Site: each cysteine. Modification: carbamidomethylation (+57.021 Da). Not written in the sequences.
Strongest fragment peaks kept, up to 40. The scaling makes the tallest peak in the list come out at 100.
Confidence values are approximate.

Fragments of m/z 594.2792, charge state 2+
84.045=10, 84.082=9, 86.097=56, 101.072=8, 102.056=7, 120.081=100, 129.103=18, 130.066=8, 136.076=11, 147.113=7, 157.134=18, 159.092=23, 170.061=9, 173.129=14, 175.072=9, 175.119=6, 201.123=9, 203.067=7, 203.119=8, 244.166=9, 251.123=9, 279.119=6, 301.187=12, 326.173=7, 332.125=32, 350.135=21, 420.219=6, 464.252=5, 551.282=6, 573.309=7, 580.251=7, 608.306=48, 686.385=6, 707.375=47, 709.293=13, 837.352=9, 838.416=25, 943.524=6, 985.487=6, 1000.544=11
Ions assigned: 147.113 is y1 +K, 244.166 is y2 +P, 301.187 is y3 +G, 464.252 is y4 +Y, 551.282 is y5 +S, 608.306 is y6 +G, 707.375 is y7 +V, 838.416 is y8 +M, 985.487 is y9 +F, 203.067 is b2 +DS, 350.135 is b3 +F, 580.251 is b5 +MV, 129.103 is y1-H2O, 332.125 is b3-H2O, 175.072 is a2, 251.123 is int FM-CO, 279.119 is int FM, 84.082 is Imm-K-NH3, 120.081 is Imm-F, 136.076 is Imm-Y
Peptide call: DSFMVGSYGPK (prob. 0.99)
Matched intensity: 62%; Backbone bonds with an ion: 9 of 10; Taxon: Nematostella vectensis; Neutral mass: 1186.544 Da

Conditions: Taxon: Nematostella vectensis. The sample: material: whole polyps (3 females pooled); strain: North Carolina population; treatment: control (20 °C, normal conditions). Protein cleavage by trypsin. Note that the data were acquired on Q Exactive with HCD fragmentation.